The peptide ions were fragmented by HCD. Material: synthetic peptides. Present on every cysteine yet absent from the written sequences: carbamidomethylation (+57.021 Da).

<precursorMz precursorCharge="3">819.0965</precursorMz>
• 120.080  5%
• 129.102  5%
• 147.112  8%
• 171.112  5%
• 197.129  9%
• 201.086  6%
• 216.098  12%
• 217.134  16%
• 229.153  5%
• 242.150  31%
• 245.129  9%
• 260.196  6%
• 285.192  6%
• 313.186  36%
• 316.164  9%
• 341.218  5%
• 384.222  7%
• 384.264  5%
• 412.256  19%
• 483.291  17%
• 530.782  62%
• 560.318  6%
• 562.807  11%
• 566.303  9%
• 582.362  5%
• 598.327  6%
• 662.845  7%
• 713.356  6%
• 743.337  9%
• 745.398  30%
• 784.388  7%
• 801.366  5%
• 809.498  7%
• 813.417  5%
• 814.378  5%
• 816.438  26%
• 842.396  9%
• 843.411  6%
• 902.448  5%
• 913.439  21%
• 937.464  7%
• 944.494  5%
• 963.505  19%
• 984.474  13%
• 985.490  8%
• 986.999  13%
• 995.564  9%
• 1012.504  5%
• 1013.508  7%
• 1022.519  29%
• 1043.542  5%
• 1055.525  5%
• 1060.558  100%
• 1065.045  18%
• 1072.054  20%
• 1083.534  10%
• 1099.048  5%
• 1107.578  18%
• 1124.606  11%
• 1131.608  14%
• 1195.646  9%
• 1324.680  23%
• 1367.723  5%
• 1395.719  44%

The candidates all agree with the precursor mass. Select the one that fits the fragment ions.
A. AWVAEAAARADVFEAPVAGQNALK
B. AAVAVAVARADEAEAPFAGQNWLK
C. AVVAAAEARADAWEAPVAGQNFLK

The answer is B. Matched b and y ions: 2 for A, 29 for B and 8 for C.

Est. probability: 99%
Assigned peaks:
immonium F: 120.080
y1-H2O+: 129.102
y1+: 147.112
int(AV): 171.112
int(EA): 201.086
int(PF-CO): 217.134
b3+: 242.150
int(PF): 245.129
y2+: 260.196
a4+: 285.192
b4+: 313.186
int(APF): 316.164
int(AVAV): 341.218
b5+: 412.256
b6+: 483.291
y9++: 530.782
y4+: 560.318
b12++: 562.807
y10++: 566.303
b7+: 582.362
b13++: 598.327
b14++: 662.845
y6+: 745.398
b9+: 809.498
precursor-NH3+++: 813.417
y7+: 816.438
y17++: 937.464
y8+: 963.505
y18++: 986.999
b11+: 995.564
y19-H2O++: 1013.508
y19++: 1022.519
y9-NH3+: 1043.542
y9+: 1060.558
y20++: 1072.054
y21-NH3++: 1099.048
y21++: 1107.578
b12+: 1124.606
y10+: 1131.608
b13+: 1195.646
b14+: 1324.680
a15+: 1367.723
b15+: 1395.719